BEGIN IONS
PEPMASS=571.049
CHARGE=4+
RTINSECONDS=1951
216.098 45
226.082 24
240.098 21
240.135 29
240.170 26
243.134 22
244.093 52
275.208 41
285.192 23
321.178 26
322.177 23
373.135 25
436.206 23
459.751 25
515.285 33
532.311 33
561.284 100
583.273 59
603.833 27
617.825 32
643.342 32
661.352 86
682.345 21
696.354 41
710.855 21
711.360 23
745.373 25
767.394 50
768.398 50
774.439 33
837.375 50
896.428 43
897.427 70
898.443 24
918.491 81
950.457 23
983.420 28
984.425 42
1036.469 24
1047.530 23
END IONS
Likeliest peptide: [+57.0215]-VKLEQHVDDLEGSLEQEKK
Match probability: 0.60
Close rivals: VK[+57.0215]LEQHVDDLEGSLEQEKK (confidence 0.05)
Ion assignments (top candidate):
243.13 internal LE
275.21 y2
285.19 b2
322.18 y5-H2O²⁺
459.75 y8²⁺
515.29 y4-NH3
532.31 y4
561.28 b9²⁺
617.83 b10²⁺
643.34 y5-H2O
661.35 y5
682.35 b11²⁺
710.86 b12²⁺
711.36 b12²⁺ M+1
745.37 y13²⁺
774.44 y6
918.49 y8
1047.53 y9

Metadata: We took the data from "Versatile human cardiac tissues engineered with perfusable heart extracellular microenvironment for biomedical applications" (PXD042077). Material from Sus scrofa domesticus was analysed. Conditions of this sample: material: decellularized heart extracellular matrix hydrogel. Protease for the digest: trypsin. Acquisition details: instrument Q Exactive HF, fragmentation HCD.